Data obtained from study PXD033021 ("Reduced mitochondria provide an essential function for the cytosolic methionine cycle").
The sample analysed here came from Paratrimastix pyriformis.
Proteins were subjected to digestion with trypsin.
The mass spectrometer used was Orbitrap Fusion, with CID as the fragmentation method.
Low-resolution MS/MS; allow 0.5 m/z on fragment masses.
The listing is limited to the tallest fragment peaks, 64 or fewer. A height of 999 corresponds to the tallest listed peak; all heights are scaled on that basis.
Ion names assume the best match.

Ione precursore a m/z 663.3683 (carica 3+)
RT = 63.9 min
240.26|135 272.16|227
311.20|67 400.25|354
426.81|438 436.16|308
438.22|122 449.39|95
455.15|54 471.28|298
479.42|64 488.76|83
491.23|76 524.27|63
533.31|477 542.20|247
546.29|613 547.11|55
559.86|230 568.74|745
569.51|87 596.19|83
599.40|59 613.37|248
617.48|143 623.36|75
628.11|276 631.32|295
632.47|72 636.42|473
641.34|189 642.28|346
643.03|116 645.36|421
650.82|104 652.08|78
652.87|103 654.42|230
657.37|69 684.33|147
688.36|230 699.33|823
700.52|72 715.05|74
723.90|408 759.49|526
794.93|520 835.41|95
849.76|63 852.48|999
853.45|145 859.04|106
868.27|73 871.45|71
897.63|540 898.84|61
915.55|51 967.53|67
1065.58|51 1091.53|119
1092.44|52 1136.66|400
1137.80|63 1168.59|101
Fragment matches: 272.16 y2, 400.25 y3, 471.28 y4, 542.20 y5, 613.37 y6, 684.33 y7, 852.48 y9, 426.81 y9^2, 1091.53 y12, 546.29 y12^2, 645.36 y14^2, 699.33 b5, 897.63 b7, 449.39 b7^2, 1065.58 b9, 533.31 b9^2, 1136.66 b10, 568.74 b10^2, 617.48 b11^2, 652.87 b12^2, 688.36 b13^2, 723.90 b14^2, 759.49 b15^2, 794.93 b16^2, 859.04 b17^2, 835.41 y9-NH3, 559.86 b10-H2O^2, 715.05 b14-H2O^2, 657.37 p-H2O^3, 700.52 b5 M+1, 853.45 y9 M+1, 1092.44 y12 M+1, 1137.80 b10 M+1
What it could be: {"(tmt)-QQAAAPTPAAPAAAAAQPR": "99%"}
PTMs: a TMT 6/10/11-plex tag on the N-terminus | Calculated mass: 1987.0802 Da | Precursor mass error: +1.4 ppm | Explained intensity: 72% | Source protein: Uncharacterized protein (PAPYR_2808, A0ABQ8UP52) | Neutral mass: 1987.083 Da